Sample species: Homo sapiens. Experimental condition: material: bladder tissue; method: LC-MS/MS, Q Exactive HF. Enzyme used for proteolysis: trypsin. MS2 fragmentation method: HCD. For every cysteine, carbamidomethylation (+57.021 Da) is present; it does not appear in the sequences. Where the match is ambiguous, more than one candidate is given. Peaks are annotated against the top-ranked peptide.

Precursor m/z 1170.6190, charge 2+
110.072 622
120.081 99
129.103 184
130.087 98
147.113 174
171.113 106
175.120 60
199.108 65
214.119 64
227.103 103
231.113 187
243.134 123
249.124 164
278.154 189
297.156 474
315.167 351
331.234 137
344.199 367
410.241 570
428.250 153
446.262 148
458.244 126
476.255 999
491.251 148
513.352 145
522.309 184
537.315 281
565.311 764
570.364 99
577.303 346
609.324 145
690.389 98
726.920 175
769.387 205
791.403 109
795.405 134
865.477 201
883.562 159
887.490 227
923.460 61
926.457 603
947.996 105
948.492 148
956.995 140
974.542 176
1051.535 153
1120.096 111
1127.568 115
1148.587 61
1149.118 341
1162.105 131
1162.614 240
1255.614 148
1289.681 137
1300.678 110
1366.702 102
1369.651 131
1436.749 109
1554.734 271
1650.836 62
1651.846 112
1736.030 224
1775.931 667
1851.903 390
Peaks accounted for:
- y1 +K, 147.11
- y2 +M, 278.15
- y4 +PT, 476.26
- y5 +T, 577.30
- y6 +L, 690.39
- y9 +NGL, 974.54
- y12 +SID, 1289.68
- y13 +F, 1436.75
- y16 +PEL, 1775.93
- y17(2+) +H, 957.00
- b2 +(+43.01)-GI, 214.12
- b3 +T, 315.17
- b4 +L, 428.25
- b5 +H, 565.31
- b7 +PE, 791.40
- b12, 1366.70
- b14(2+) +NG, 769.39
- y1-H2O, 129.10
- y1-NH3, 130.09
- y4-H2O, 458.24
- y17-H2O(2+), 948.00
- y17-NH3(2+), 948.49
- b3-H2O, 297.16
- b4-H2O, 410.24
- a5, 537.32
- precursor-NH3(2+), 1162.11
- internal-GL, 171.11
- internal-TP, 199.11
- internal-PE, 227.10
- internal-EL, 243.13
- H immonium, 110.07
- F immonium, 120.08
- precursor-NH3(2+) M+1, 1162.61
Putative IDs:
1) (+43.01)-GITLHPELFSIDNGLLTPTMK: near certain, 99%
Calculated monoisotopic mass: 2339.2195 Da | Bonds covered: 14 of 20 | Organism: Homo sapiens | Precursor neutral mass: 2339.223 Da | Residues the ladder does not order: G1-I2, P6-E7, S10-D12, N13-G14, P18-T19
Probable second peptide in the scan: FTLEPSLGQNGFQQWYDALK (2+), giving b2 249.12, y3 331.23, y4 446.26, b4 491.25, y5 609.32, y6 795.41, y7 923.46, y10 1255.61, y11 1369.65, y13 1554.73, y16 1851.90